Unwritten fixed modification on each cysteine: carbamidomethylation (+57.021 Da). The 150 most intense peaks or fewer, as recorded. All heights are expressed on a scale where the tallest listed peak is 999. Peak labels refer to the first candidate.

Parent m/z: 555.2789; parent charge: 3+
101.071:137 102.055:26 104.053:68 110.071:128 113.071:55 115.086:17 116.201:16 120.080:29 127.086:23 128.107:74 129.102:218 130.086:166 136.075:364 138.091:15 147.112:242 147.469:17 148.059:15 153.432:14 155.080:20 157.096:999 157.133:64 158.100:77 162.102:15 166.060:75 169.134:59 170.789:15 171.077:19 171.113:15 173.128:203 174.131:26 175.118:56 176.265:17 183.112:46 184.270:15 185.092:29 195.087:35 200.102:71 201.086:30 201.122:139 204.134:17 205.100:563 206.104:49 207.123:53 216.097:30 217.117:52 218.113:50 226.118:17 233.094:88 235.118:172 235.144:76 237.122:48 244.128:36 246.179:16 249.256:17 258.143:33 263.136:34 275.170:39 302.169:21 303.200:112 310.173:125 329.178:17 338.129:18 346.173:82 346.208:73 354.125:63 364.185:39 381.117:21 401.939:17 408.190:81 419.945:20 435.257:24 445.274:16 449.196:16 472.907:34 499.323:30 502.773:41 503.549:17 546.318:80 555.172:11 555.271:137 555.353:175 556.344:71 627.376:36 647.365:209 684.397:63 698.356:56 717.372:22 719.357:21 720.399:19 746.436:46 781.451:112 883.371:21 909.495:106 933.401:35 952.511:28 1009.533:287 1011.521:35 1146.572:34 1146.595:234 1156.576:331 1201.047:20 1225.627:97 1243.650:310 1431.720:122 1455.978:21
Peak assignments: y1+ +K 147.112; y2+ +V 246.179; y3+ +G 303.200; y5+ +PV 499.323; y7+ +AG 627.376; y8+ +G 684.397; y9+ +P 781.451; y12+ +GGG 952.511; y13+ +G 1009.533; y14+ +H 1146.595; y15+ +P 1243.650; y17+ +ST 1431.720; b2+ +TM 233.094; b10+ 883.371; y1-H2O+ 129.102; y1-NH3+ 130.086; a2+ 205.100; parent+++ 555.271; internal-PGA 226.118; immonium M 104.053; immonium H 110.071; a2+ 13C 206.104
Likeliest peptide: TMSTPHGGGGPGAGPVGVK [0.99]
Calculated monoisotopic mass: 1662.8148 Da
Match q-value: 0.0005
Precursor neutral mass: 1662.815 Da

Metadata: Proteolysis: trypsin. Instrument | Q Exactive. Where isotope peaks gave a fragment's charge, it was converted to its singly charged m/z.